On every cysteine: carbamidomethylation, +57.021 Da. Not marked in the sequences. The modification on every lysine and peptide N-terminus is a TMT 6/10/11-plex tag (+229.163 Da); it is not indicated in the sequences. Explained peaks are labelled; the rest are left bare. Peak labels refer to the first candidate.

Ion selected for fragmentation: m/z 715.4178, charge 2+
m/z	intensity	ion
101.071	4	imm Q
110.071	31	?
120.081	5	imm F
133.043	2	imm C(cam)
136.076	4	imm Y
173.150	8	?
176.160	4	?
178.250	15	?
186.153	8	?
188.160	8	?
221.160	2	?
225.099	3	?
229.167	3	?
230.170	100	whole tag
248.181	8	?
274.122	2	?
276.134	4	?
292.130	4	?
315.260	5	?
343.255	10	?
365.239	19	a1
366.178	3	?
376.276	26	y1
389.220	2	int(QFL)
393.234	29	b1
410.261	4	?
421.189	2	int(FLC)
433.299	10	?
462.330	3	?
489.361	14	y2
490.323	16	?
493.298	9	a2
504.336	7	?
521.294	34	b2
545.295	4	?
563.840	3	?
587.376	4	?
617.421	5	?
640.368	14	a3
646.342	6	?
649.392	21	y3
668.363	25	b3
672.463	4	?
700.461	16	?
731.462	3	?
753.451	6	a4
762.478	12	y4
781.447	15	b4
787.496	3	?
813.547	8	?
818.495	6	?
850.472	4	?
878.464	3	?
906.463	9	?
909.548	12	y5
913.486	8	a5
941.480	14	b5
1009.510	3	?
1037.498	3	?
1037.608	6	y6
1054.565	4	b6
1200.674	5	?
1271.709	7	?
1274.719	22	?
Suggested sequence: YQFLCLK
Estimated probability: 99%
Modifications: only the fixed ones | Formula: C62[13C]8H110N12[15N]2O15S | Error: +0.4 ppm | Share of listed intensity explained: 59% | Backbone bonds with an ion: 6 of 6 | Protein: Tubulin-specific chaperone E (TBCE, Q15813) | Position in protein: 418-424 | Protein's organism: Homo sapiens

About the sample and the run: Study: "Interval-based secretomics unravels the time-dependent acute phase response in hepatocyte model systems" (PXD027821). Taxon: Homo sapiens. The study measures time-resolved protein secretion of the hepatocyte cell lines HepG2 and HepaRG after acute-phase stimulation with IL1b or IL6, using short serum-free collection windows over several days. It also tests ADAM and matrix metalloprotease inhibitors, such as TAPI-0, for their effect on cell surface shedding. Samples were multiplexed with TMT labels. Protease for the digest: trypsin. Acquired on Q Exactive.